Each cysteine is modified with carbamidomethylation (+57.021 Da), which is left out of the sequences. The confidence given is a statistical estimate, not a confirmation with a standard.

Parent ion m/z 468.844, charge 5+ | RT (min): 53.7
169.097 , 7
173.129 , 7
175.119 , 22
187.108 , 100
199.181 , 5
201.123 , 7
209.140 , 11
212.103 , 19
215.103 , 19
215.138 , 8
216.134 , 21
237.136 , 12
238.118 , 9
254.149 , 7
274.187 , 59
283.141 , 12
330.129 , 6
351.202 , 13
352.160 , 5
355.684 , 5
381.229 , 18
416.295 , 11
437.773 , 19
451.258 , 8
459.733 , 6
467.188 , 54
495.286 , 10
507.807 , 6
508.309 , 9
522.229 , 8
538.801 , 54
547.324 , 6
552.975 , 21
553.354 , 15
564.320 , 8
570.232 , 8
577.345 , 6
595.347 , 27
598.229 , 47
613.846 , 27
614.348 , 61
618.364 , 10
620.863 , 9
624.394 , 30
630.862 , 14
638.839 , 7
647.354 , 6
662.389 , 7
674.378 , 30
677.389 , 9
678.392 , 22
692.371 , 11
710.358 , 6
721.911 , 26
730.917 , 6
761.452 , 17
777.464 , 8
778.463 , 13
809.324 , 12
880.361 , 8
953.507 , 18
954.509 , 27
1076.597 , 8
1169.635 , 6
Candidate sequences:
- HVDDMPNALSALSDLHAHKLR	0.99
Backbone bonds with an ion: 17 of 20 | Observed mass: 2339.184 Da | Specificity: one end was not made by the enzyme | Stretches of unproven order: H1-V2, P6-N7, K19-L20
Peak labels: internal VD-CO 187.108; b(4)+ 467.188; y(9)++ 538.801; b(5)+ 598.229; y(5)+ 624.394; y(12)++ 674.378; y(10)++ 595.347; y(13)-H2O++ 721.911; y(1)+ 175.119; internal PN 212.103; y(7)++ 437.773; internal VD 215.103; y(6)++ 381.229; y(6)+ 761.452; y(4)+ 553.354; y(11)++ 630.862; b(2)+ 237.136; internal PNA 283.141; b(7)+ 809.324; y(3)+ 416.295; a(2)+ 209.140; y(8)++ 495.286; y(9)+ 1076.597; a(5)+ 570.232; b(8)+ 880.361; internal LS-CO 173.129; internal LS 201.123; y(13)++ 730.917; internal VDD 330.129; b(3)+ 352.160

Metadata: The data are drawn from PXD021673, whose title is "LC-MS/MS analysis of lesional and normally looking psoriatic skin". Organism of origin: Homo sapiens. Digestion: trypsin. The instrument was Q Exactive, and the fragmentation method was HCD.